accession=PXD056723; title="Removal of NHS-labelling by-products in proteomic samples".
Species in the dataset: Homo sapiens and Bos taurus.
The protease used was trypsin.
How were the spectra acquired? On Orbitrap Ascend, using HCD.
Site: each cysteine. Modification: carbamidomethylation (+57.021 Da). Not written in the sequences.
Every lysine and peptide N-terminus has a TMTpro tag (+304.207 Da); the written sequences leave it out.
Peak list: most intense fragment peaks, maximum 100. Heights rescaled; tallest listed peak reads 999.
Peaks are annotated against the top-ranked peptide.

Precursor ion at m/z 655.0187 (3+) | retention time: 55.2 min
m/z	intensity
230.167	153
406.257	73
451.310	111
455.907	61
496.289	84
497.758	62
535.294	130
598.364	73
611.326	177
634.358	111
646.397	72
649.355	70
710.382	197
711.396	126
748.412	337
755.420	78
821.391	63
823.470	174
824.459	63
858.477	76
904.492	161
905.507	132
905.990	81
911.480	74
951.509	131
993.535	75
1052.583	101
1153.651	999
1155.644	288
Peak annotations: b1 406.257, y4 496.289, b2 535.294, y5 611.326, b3 634.358, precursor-NH3^3 649.355, y6 710.382, b4 748.412, y7 823.470, b5 911.480, y9 1052.583
Leading candidate: TEVNYTQLVDLHAR [very high]
Molecular formula: C80[13C]7H140N22[15N]2O27 | Bond coverage: 9 of 13 | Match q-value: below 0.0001